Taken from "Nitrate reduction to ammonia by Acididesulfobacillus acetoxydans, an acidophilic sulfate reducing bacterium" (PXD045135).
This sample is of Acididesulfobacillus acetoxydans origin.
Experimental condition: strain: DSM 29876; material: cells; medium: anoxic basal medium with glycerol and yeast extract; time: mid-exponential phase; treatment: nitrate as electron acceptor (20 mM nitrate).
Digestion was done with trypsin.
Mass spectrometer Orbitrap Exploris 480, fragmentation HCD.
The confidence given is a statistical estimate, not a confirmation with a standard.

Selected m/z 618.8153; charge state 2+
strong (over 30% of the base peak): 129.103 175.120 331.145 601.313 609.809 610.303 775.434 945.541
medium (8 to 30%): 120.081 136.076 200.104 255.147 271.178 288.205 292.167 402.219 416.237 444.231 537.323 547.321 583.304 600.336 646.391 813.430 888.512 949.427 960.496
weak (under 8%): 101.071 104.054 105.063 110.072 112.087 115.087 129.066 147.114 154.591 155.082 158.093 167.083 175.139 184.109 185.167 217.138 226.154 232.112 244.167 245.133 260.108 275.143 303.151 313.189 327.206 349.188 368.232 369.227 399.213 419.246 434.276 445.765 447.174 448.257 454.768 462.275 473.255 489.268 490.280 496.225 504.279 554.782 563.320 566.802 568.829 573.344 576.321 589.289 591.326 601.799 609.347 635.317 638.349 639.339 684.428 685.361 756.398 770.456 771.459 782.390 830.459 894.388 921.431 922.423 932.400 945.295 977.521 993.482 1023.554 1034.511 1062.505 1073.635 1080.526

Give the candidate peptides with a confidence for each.
QMFGAEREIR (99%)

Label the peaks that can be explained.
y1 175.12 | precursor-NH3++ 610.30 | precursor-H2O++ 609.81 | y2 288.21 | y2-NH3 271.18 | b8 949.43 | y8-NH3 960.50 | imm(F) 120.08 | y7-NH3 813.43 | y1-NH3 158.09 | a8 921.43 | b9 1062.51 | b2 260.11 | a9 1034.51 | y9++ 554.78 | a1 101.07 | a2 232.11 | y5-NH3 685.36 | imm(R-NH3) 112.09 | y8 977.52 | y6-NH3 756.40 | y7 830.46 | imm(M) 104.05 | y4 573.34 | y8++ 489.27 | b8-NH3 932.40 | b4-NH3 447.17
Likely also present: YKGIEVVTATR (2+, m/z 618.86): b2 292.17 | b3 349.19 | y4 448.26 | b4 462.28 | y5 547.32 | y6 646.39 | y7 775.43 | y9 945.54 | y10 1073.64